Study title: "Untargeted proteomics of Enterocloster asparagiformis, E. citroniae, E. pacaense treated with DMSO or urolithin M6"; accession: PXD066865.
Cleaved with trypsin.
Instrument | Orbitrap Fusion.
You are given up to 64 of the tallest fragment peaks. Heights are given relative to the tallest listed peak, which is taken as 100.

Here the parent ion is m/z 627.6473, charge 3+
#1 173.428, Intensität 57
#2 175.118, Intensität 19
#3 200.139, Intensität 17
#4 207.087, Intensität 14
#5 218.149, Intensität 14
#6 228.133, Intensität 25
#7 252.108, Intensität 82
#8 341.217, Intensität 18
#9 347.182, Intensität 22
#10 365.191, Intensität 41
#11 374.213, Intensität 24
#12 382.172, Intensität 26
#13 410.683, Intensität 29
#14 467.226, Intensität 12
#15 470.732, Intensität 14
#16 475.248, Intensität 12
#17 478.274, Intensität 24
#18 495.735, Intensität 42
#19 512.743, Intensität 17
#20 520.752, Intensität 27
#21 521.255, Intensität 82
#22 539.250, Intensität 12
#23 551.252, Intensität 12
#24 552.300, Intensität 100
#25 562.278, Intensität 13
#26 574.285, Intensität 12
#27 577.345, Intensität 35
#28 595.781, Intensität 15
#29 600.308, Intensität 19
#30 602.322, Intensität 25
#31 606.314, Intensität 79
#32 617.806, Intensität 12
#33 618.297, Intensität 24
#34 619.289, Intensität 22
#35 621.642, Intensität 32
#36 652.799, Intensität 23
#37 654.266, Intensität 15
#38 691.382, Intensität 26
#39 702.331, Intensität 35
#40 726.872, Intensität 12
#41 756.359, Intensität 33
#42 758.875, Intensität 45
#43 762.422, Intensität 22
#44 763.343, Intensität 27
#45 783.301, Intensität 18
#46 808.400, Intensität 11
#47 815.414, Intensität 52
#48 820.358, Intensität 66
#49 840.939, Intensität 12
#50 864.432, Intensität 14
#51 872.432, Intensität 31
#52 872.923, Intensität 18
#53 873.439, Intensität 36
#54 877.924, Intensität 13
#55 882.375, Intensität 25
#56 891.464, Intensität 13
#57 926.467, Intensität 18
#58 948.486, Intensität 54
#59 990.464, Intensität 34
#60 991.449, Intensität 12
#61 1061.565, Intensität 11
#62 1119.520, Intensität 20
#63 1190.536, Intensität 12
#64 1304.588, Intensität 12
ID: HNIIVNAEGIGHSSSM[+15.9949]AK
Probability correct: 0.98
Other possibilities: nothing close
Theoretical neutral mass: 1879.9210 Da; Precursor error: -0.5 ppm; Share of listed intensity explained: 62%; Species: [Clostridium] asparagiforme
Ions assigned: y2-H2O = 200.139, y2 = 218.149, int(NI) = 228.133, b2 = 252.108, int(NII) = 341.217, b3-H2O = 347.182, b3 = 365.191, y7 2+ = 382.172, y8 2+ = 410.683, y9 2+ = 467.226, y5-CH4SO = 475.248, b4 = 478.274, y10 2+ = 495.735, y5 = 539.250, y11-H2O 2+ = 551.252, y6-CH4SO = 562.278, b5 = 577.345, y12 2+ = 595.781, precursor-CH4SO 3+ = 606.314, precursor-H2O 3+ = 621.642, y13 2+ = 652.799, b6 = 691.382, y14 2+ = 702.331, y8-CH4SO = 756.359, b15 2+ = 758.875, b7 = 762.422, y7 = 763.343, y16 2+ = 815.414, y8 = 820.358, y17 2+ = 872.432, b8 = 891.464, y10-CH4SO = 926.467, b9 = 948.486, y10 = 990.464, b10 = 1061.565, y12 = 1190.536, y13 = 1304.588